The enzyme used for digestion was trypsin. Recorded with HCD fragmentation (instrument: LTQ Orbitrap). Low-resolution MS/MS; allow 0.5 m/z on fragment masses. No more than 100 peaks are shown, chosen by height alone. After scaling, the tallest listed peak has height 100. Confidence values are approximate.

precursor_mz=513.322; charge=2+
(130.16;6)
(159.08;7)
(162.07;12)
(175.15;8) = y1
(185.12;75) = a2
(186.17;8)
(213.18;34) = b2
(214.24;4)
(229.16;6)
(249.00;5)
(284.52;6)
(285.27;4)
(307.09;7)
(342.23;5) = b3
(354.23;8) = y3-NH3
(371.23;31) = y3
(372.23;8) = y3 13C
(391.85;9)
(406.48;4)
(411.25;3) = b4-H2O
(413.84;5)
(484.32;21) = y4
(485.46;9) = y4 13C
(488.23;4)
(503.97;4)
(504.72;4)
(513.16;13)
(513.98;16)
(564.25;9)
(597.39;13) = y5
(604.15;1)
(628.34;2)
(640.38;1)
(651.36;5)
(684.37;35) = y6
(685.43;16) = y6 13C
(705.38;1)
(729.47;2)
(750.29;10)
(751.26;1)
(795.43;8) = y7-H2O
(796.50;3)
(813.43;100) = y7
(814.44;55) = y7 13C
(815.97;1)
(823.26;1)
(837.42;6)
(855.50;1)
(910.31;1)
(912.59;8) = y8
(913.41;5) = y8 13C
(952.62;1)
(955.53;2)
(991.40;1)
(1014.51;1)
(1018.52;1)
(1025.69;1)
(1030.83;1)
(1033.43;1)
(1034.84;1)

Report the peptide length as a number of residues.
Number of residues: 9.

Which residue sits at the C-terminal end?
R = arginine.

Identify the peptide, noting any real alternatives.
  LVESLIPVR	confident, 99%

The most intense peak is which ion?
The ion y7 accounts for m/z 813.43: the last 7 residues (ESLIPVR), charge 1+.

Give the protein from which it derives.
Protein YIPF3 (yipf3, Q803Z2), residues 131 to 139.

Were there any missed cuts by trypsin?
The peptide contains none.

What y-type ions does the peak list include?
y1, y3, y4, y5, y6, y7 and y8.